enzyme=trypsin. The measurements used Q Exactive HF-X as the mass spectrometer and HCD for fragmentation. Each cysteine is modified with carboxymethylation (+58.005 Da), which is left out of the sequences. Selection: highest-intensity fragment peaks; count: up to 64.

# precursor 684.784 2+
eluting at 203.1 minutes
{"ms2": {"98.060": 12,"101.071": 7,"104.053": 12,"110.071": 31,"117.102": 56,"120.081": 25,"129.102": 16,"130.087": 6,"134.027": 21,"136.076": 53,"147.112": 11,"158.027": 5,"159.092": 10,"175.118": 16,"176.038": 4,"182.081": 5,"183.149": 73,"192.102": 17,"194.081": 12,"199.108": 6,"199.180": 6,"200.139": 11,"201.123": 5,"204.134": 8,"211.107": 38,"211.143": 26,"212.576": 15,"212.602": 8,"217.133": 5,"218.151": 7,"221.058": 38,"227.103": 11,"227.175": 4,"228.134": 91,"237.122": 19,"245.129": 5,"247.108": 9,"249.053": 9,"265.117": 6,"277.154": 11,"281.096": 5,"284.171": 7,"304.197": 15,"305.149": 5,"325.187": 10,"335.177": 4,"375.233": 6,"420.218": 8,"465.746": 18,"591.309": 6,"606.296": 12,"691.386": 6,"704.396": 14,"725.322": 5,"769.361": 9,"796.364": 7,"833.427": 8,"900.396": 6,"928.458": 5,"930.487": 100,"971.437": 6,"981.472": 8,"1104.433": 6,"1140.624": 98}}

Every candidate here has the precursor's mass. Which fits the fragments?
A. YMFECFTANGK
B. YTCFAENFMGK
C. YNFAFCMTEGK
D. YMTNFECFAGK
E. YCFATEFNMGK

Candidate B. Matched fragment ions of the b and y series: 2 for A, 7 for B, 2 for C, 2 for D and 4 for E.

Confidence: high
Interpreted peaks:
y1: 147.112
y2: 204.134
y3: 335.177
y6: 725.322
y7: 796.364
y9: 1104.433
b2: 265.117
y1-H2O: 129.102
y1-NH3: 130.087
b2-H2O: 247.108
a2: 237.122
imm M: 104.053
imm F: 120.081
imm Y: 136.076
Looks chimeric with: AMTHVINQGMAMYWGTSR [z=3] - y1 175.118, y4 420.218, y5 606.296, y6 769.361, y7 900.396, y8 971.437